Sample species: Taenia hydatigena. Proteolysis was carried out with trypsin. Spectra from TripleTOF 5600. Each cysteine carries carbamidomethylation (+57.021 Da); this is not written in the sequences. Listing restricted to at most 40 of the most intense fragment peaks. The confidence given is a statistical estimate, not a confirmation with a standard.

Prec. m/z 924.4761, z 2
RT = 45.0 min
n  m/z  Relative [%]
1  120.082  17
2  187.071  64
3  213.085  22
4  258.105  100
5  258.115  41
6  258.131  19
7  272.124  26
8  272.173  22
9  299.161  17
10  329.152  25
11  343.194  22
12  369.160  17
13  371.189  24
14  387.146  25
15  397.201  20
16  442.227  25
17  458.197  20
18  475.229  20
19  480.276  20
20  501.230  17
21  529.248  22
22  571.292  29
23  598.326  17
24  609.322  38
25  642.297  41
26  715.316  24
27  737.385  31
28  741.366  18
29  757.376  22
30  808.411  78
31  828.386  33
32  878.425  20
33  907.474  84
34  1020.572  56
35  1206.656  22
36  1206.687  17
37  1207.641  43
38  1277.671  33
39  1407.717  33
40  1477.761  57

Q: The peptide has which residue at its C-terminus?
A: K, lysine.

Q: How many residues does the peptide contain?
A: 17 residues in total.

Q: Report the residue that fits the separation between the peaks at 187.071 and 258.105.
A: Gap of 71.034 observed, consistent with residue mass 71.037 for alanine (A).

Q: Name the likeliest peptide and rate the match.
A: DAAIAEAWLVAQESFVK
Certainty: confident
Also possible: none close

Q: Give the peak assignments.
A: b3 at 258.105 | y8 at 907.474 | y7 at 808.411 | b2 at 187.071 | y13 at 1477.761 | y9 at 1020.572 | b7 at 642.297 | y5 at 609.322 | b8 at 828.386 | y11 at 1277.671 | y6 at 737.385 | internal AEA at 272.124 | b5 at 442.227 | b4 at 371.189 | a4 at 343.194 | y10 at 1206.656 | y4 at 480.276 | Imm-F at 120.082

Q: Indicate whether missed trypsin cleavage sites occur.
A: Count: 0.